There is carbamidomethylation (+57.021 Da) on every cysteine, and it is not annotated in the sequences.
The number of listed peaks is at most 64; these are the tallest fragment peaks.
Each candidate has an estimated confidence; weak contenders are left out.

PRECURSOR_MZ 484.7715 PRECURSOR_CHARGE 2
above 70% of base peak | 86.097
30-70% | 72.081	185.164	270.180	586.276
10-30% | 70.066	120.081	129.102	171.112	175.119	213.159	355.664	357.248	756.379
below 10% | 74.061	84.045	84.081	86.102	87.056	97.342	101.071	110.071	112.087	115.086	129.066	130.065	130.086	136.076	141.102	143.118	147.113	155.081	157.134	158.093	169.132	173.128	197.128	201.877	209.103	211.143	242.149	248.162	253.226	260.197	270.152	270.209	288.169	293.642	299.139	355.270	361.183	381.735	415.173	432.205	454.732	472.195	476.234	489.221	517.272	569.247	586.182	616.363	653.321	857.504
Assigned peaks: 86.097 Imm-L/I; 586.276 y5; 185.164 a2; 270.180 b3; 72.081 Imm-V; 213.159 b2; 756.379 y7; 70.066 Imm-P; 171.112 int. IG; 175.119 y1; 293.642 y5 2+; 569.247 y5-NH3; 143.118 int. IG-CO; 112.087 Imm-R-NH3; 489.221 y4; 415.173 y3-NH3; 155.081 int. PG; 211.143 int. LP; 158.093 y1-NH3; 472.195 y4-NH3; 432.205 y3
Leading candidate: VIGLPGPCR (prob. 0.99)
Modifications: only the fixed ones
Order taken from the database: V1-I2, P7-C8

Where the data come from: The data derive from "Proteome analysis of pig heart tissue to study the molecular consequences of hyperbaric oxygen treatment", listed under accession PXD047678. Sample origin: Sus scrofa domesticus. Conditions of this sample: material: heart tissue (left ventricle); treatment: control (normobaric ventilation); extract: Triton X-100 soluble supernatant. For digestion, trypsin was used. These are HCD spectra acquired on Q Exactive.